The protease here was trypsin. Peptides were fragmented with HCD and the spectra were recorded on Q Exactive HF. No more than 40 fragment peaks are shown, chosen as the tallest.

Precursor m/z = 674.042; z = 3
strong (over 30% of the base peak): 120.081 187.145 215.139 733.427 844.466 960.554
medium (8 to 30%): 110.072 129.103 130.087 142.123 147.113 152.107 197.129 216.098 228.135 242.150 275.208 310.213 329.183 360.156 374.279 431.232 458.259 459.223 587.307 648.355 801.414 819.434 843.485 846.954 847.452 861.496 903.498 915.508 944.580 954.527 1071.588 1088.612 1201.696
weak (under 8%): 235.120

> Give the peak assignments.
ion	m/z
imm(F)	120.081
y(1)-H2O	129.103
y(1)-NH3	130.087
y(1)	147.113
a(2)	187.145
b(2)-H2O	197.129
b(2)	215.139
internal NT	216.098
internal LN	228.135
internal LQ	242.150
y(2)	275.208
b(3)-H2O	310.213
internal TLN	329.183
internal PFD	360.156
y(3)	374.279
internal PFDV	459.223
y(6)	733.427
b(7)-H2O	801.414
b(7)	819.434
y(7)-NH3	844.466
y(14)++	846.954
y(14)++ isotope	847.452
y(15)++	903.498
y(8)	960.554
y(9)-NH3	1071.588
y(9)	1088.612
y(10)	1201.696

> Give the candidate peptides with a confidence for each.
1) LTLNTFELQVQPFDVKK	0.99

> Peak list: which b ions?
b2 and b7.

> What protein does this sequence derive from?
Lysosomal-associated membrane protein 2 (lamp2, A0A2R8Q0I4), residues 288 to 304.

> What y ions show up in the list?
y1, y2, y3, y6, y8, y9, y10, y14 and y15.